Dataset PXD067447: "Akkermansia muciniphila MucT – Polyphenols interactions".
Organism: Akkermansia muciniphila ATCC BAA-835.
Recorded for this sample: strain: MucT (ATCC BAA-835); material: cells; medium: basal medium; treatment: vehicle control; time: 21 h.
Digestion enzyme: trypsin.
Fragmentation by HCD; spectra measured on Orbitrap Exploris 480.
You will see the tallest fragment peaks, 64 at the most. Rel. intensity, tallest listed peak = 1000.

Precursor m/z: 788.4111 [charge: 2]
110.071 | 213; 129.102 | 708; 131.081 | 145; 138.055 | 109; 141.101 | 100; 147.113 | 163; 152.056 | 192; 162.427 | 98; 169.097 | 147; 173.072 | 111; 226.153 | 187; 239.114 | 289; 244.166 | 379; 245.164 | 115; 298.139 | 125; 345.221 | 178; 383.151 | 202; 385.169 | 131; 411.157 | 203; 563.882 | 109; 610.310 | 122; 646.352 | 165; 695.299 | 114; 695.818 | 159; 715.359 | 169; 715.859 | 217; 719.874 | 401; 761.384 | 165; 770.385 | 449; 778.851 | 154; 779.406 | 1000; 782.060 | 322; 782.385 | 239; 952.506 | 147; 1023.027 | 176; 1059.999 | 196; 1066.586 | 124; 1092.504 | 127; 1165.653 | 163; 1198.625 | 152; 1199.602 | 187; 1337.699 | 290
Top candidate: HTGDVKAEKNTFTK
Confidence: good, 90%
Close rivals: none in contention
Mods: none
Elemental formula: C68H110N20O23
Precursor mass error: +1.5 ppm
Intensity explained: 44%
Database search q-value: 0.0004
Species: Akkermansia muciniphila
Fragment annotation:
| m/z | ion |
|---|---|
| 779.406 | p-H2O 2+ |
| 129.102 | y1-H2O |
| 719.874 | y13 2+ |
| 1337.699 | y12 |
| 239.114 | b2 |
| 715.859 | b13 2+ isotope |
| 110.071 | immonium H |
| 411.157 | b4 |
| 715.359 | b13 2+ |
| 147.113 | y1 |
| 1165.653 | y10 |
| 1066.586 | y9 |
| 610.310 | y5 |